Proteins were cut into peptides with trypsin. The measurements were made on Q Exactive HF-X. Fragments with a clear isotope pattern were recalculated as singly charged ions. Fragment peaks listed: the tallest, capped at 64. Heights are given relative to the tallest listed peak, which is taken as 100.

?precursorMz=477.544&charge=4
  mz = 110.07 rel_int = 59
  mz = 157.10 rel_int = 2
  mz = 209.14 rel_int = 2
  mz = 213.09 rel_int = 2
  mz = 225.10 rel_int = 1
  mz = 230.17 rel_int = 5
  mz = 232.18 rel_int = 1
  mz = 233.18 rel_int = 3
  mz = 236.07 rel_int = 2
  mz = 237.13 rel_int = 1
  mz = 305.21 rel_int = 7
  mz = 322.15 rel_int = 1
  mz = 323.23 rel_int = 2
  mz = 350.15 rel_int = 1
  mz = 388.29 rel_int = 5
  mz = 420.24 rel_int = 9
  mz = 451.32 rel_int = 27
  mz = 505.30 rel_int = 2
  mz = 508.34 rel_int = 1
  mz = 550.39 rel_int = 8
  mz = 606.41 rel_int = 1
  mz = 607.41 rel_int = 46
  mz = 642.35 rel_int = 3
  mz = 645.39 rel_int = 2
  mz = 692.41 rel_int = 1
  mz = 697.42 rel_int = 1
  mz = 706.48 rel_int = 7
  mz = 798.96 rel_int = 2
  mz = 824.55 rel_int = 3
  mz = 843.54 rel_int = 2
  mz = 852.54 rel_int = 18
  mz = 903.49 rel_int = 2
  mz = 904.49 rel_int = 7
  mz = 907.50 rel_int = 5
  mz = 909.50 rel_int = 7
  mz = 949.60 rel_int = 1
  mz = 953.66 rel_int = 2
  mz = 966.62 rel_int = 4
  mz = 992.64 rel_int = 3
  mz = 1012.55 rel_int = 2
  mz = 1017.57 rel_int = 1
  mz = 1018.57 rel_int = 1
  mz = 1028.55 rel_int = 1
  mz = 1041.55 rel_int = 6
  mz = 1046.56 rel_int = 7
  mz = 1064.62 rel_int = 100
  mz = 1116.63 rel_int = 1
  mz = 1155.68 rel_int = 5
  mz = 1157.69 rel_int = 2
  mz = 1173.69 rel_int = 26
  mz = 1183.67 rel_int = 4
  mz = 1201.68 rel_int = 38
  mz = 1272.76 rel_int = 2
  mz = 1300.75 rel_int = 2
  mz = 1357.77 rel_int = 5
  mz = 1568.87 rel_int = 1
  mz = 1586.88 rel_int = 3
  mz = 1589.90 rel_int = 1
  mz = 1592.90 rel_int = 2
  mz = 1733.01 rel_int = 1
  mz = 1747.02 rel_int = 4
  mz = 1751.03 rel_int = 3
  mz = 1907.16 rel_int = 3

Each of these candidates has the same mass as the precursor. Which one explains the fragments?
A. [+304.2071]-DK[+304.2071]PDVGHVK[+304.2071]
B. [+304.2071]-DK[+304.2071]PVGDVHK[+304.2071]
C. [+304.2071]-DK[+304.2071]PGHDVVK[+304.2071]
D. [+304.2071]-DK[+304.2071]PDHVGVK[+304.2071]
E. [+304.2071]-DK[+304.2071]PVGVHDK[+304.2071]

D, sequence [+304.2071]-DK[+304.2071]PDHVGVK[+304.2071].

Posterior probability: 99%
Fragment annotation: 110.07 [immonium H] | 157.10 [int(VG)] | 209.14 [int(HV-CO)] | 213.09 [int(PD)] | 237.13 [int(HV)] | 305.21 [intact tag] | 350.15 [int(PDH)] | 420.24 [b1] | 451.32 [y1] | 550.39 [y2] | 607.41 [y3] | 645.39 [int(K[+304.2071]PD)] | 706.48 [y4] | 824.55 [a2] | 843.54 [y5] | 852.54 [b2] | 949.60 [b3] | 1064.62 [b4] | 1173.69 [a5] | 1183.67 [b5-H2O] | 1201.68 [b5] | 1272.76 [a6] | 1300.75 [b6] | 1357.77 [b7] | 1907.16 [precursor]